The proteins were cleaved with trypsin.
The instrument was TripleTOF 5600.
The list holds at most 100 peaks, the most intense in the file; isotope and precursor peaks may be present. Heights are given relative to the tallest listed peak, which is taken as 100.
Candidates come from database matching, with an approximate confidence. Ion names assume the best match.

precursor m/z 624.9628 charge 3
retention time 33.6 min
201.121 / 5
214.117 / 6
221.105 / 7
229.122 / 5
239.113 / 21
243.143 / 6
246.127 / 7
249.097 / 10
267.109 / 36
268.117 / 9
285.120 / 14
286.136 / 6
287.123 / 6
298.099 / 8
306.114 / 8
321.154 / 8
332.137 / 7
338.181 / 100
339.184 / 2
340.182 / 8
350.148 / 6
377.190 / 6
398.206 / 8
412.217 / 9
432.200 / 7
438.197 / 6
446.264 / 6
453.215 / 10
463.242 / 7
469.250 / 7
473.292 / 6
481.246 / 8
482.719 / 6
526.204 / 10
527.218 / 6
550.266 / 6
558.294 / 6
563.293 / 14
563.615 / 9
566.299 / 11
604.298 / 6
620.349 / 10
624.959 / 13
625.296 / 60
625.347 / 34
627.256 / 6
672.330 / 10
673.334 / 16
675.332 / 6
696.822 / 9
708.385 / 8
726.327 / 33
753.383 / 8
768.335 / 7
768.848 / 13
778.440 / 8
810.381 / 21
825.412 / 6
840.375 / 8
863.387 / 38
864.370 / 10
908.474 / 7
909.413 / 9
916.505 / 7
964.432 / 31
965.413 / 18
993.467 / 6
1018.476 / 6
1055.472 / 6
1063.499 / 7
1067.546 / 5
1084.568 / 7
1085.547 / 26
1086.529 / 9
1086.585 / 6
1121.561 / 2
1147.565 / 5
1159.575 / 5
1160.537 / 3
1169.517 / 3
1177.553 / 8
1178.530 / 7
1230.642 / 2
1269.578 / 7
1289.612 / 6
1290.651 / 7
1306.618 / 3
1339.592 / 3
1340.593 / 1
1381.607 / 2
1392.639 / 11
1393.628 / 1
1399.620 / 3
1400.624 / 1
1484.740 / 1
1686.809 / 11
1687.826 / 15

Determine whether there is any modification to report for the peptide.
The answer is yes: carbamidomethylation on C12.

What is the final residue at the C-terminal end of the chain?
Arginine (R).

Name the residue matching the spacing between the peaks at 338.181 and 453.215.
The spacing of 115.034 matches aspartate (D), whose residue mass is 115.027.

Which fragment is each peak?
338.181 y2 +YR
453.215 y3 +D
566.299 y4 +I
726.327 y5 +C(+57.02)
863.387 y6 +H
432.200 y6²⁺
964.432 y7 +T
482.719 y7²⁺
1063.499 y8 +V
1177.553 y10 +GG
1392.639 y12 +SQ
696.822 y12²⁺
267.109 b2 +HE
481.246 b4 +TI
810.381 b8
1147.565 b11 +VTH
768.335 b14²⁺ +C(+57.02)ID
321.154 y2-NH3
1160.537 y10-NH3
249.097 b2-H2O
350.148 b3-H2O
550.266 b5-H2O
993.467 b10-NH3
239.113 a2
624.959 p³⁺
298.099 int HC(+57.02)
339.184 y2 isotope

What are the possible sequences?
HETISQGGVTHC(+57.02)IDYR [99%]

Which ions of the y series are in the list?
y2, y3, y4, y5, y6, y7, y8, y10 and y12.

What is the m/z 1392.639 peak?
m/z: 1392.639 | Ion: y12 | Description: the last 12 residues (SQGGVTHCIDYR), charge 1+

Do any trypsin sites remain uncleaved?
Missed cleavages: none.